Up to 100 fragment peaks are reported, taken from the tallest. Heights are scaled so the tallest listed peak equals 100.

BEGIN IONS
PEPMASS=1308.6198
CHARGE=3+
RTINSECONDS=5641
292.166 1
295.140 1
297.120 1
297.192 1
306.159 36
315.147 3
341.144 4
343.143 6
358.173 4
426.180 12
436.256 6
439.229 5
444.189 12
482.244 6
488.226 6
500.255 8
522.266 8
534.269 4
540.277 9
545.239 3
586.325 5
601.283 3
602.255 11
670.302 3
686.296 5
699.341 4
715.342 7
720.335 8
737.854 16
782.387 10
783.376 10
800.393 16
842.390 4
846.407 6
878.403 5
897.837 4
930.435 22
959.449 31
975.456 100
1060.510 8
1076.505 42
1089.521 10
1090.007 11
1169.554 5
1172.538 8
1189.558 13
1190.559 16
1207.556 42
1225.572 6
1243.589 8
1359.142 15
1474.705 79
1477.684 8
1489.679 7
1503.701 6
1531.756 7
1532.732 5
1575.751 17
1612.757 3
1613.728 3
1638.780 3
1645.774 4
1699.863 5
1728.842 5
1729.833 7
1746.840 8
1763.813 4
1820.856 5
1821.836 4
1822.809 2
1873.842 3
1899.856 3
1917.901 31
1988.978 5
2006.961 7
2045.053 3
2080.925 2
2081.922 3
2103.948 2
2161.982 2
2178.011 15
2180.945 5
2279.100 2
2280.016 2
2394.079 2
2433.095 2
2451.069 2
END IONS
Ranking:
* QTQFGGLNTPYPGGLNTPYPGGMTPGLMTPGTGELDMR | 0.90
Theoretical neutral mass: 3922.8328 Da; Backbone bonds with an ion: 15 of 37; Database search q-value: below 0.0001; Protein match: Pre-mRNA-processing factor 6 (Prpf6, Q91YR7); Protein positions: 204-241; Order taken from the database: Q1-Q3, F4-N8, T9-Y11, P12-L15, N16-T17, P18-Y19, P20-G21, G22-M23, P25-M28, G31-T32, G33-E34, L35-D36, M37-R38
Peak annotations: 975.456 is y9 | 1474.705 is y14 | 1076.505 is y10 | 306.159 is y2 | 959.449 is y19^2 | 1917.901 is y19 | 930.435 is b9-NH3 | 1575.751 is y15 | 1190.559 is b11-NH3 | 737.854 is y14^2 | 1359.142 is y27^2 | 2178.011 is y21 | 1189.558 is b11-H2O | 444.189 is internal PGGMT | 602.255 is b6-NH3 | 540.277 is internal PGGLNT | 500.255 is internal PGLMT | 720.335 is y6 | 1746.840 is b17 | 1531.756 is b15 | 2006.961 is b19 | 1729.833 is b17-NH3 | 715.342 is b7-NH3 | 488.226 is y9^2 | 343.143 is internal PGGM | 846.407 is b8 | 439.229 is internal PGGLN | 878.403 is y8 | 1728.842 is b17-H2O | 358.173 is b3 | 1763.813 is y17 | 534.269 is y4 | 341.144 is b3-NH3 | 545.239 is b5-NH3 | 2433.095 is b24-NH3

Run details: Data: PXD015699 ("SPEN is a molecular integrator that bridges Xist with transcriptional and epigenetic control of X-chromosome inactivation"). Derived from Mus musculus. Recorded for this sample: material: nuclear extract; extract: GFP-trap immunoprecipitate. Protein digestion was performed with trypsin. Run on Q Exactive HF-X, fragmented with HCD.